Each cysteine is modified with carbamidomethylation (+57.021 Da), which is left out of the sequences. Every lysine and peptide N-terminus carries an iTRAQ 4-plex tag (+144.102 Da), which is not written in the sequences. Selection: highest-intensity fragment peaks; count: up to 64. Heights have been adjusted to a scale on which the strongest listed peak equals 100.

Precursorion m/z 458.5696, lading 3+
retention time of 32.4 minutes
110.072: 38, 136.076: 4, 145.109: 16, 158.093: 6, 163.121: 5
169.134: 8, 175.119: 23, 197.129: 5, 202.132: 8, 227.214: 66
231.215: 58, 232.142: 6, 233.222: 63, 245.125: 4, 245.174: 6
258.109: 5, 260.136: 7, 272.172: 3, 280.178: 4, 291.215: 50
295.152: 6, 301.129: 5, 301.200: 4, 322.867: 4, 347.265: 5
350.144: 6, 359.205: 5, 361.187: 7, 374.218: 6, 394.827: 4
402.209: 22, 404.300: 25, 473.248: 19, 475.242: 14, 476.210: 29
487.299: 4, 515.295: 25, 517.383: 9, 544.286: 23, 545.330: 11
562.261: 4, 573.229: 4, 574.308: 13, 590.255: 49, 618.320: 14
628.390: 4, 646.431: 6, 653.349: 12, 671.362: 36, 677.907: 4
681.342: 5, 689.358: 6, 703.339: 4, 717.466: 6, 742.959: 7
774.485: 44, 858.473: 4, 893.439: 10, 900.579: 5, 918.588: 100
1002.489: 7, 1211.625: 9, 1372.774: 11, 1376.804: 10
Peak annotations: y1+ +R 175.119; y3+ +YH 475.242; y4+ +V 574.308; y5+ +P 671.362; b1+ +S 232.142; b2+ +E 361.187; b3+ +D 476.210; b4+ +N 590.255; b5+ +L 703.339; y1-NH3+ 158.093; y2-NH3+ 295.152; b4-NH3+ 573.229; a4+ 562.261; H immonium 110.072; Y immonium 136.076; whole tag 145.109
Putative IDs: {"SEDNLPVYHR": "99%"}
Modified residues: only the fixed ones | Calculated mass: 1372.6857 Da | Bond coverage: 8 of 9 | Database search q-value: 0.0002 | Order taken from the database: Y8-H9

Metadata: Sample: Neisseria gonorrhoeae. The digestion used trypsin. Spectrometer: Q Exactive.